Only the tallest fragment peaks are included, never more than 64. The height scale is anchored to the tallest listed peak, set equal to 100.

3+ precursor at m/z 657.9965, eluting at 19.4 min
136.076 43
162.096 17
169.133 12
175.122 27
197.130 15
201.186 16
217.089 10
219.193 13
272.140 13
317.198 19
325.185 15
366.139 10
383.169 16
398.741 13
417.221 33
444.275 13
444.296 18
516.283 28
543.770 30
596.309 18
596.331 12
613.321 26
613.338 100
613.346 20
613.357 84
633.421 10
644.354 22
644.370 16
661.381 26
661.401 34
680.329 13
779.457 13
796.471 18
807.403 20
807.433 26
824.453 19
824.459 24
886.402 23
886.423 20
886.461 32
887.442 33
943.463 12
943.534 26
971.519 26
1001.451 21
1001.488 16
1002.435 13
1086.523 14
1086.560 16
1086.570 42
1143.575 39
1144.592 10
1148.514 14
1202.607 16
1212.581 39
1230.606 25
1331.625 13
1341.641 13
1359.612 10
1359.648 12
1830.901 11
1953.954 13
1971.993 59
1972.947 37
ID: [iTRAQ8plex]-RAEYFDGSEPVQNR (confidence 99%)
Monoisotopic mass: 1970.9753 Da
Precursor mass error: -3.9 ppm
Intensity explained: 53%
Bonds covered: 10 of 13
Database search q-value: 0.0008
Source protein: Pre-mRNA-splicing factor SYF1 (XAB2, A0ABI8ACN3)
Location: 466-479
Taxon: Felis catus
Precursor neutral mass: 1970.968 Da
Residues the ladder does not order: R1-E3, Q12-N13
Marked peaks: Y immonium 136.076 | int PV-28 169.133 | y(1) 175.122 | int PV 197.130 | y(2)-17 272.140 | int PVQ 325.185 | y(3) 417.221 | y(4) 516.283 | b(6)^2 543.770 | y(5)-17 596.309 | y(5) 613.338 | b(3)-17 644.370 | b(3) 661.401 | b(9)^2 680.329 | b(4)-17 807.433 | b(4) 824.459 | y(8) 886.423 | a(5) 943.534 | b(5) 971.519 | y(9) 1001.451 | b(6) 1086.560 | b(7) 1143.575 | y(10) 1148.514 | a(8) 1202.607 | b(8)-18 1212.581 | b(8) 1230.606 | b(9)-18 1341.641 | b(9) 1359.648 | precursor 1971.993

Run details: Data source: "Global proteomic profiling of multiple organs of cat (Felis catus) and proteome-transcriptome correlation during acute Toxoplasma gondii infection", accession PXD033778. Species: Felis catus. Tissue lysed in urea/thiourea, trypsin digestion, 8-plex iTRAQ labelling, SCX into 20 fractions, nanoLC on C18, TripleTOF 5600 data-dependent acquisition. Recorded for this sample: time: 7 days post-infection. Peptides were produced with trypsin as the protease. The instrument in this experiment was TripleTOF 5600.